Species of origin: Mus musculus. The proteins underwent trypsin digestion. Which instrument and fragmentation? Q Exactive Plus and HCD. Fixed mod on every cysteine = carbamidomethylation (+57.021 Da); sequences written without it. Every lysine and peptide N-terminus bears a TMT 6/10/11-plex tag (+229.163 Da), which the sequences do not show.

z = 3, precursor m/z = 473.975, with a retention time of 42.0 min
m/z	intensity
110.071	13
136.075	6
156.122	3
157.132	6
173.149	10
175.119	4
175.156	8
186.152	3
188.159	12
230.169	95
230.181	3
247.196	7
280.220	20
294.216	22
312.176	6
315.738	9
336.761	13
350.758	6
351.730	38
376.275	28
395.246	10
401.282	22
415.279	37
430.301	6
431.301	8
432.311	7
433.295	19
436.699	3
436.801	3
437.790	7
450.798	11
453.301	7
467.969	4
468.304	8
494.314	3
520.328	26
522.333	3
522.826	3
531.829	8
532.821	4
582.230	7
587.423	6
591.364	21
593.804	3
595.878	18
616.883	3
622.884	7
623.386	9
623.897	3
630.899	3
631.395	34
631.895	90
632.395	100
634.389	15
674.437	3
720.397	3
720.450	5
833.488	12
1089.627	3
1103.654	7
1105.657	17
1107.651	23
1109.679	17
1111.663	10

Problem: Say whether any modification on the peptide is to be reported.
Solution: None to report.

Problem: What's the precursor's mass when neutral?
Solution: That works out to 1418.903 Da: (m/z − 1.00728) × 3.

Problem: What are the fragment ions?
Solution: 376.28 y1 +K, 433.30 y2 +G, 520.33 y3 +S, 591.36 y4 +A, 833.49 y6 +LE, 587.42 b1 +K, 294.22 b1^2+, 350.76 b2^2+ +L, 415.28 b3^2+ +E, 450.80 b4^2+ +A, 494.31 b5^2+ +S, 522.83 b6^2+ +G, 467.97 precursor-18^3+, 468.30 precursor-17^3+, 230.17 tag ion

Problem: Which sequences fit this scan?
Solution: KLEASGK 99%

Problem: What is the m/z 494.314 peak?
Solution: The peak at m/z 494.314 is assigned to b5^2+, which represents the first 5 residues (KLEAS), charge 2+.